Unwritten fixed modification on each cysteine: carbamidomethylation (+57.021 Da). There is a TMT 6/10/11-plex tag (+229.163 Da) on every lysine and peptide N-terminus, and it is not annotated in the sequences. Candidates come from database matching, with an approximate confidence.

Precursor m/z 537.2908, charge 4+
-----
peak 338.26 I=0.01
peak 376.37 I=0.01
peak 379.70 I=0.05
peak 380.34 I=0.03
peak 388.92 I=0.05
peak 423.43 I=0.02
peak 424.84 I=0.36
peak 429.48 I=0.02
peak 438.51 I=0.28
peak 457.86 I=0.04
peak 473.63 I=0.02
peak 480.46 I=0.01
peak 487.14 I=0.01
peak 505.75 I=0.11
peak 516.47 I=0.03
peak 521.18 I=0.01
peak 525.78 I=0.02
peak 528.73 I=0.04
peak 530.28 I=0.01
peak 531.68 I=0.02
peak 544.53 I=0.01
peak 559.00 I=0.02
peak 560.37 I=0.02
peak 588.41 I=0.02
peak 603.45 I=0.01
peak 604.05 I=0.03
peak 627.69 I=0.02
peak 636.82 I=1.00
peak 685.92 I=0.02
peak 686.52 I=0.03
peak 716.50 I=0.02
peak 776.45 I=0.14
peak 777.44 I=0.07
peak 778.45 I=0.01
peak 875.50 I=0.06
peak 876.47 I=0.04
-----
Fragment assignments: 636.82 = y9^2+; 424.84 = y9^3+; 457.86 = y10^3+; 776.45 = b6; 875.50 = b7; 438.51 = b7^2+; 777.44 = b6 M+1; 876.47 = b7 M+1
Sequences that fit:
- DGSASEVPSELSERPK | 0.99
Organism: Homo sapiens
Precursor neutral mass: 2145.134 Da
Stretches of unproven order: D1-E6, P8-K16

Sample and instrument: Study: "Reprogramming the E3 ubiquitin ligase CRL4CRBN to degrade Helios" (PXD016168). Sample from Homo sapiens. Experimental condition: run type: fraction series; strain: Jurkat; material: cells; health: T-cell acute lymphoblastic leukemia cell line; time: 4 hours; tmt channels: vehicle (DMSO) x3, ALV1 1 µM, ALV2 1 µM; fraction: 18. The enzyme used for digestion was trypsin. Spectra were acquired by CID fragmentation; the instrument was Orbitrap Fusion Lumos. Fragment tolerance: 0.5 m/z.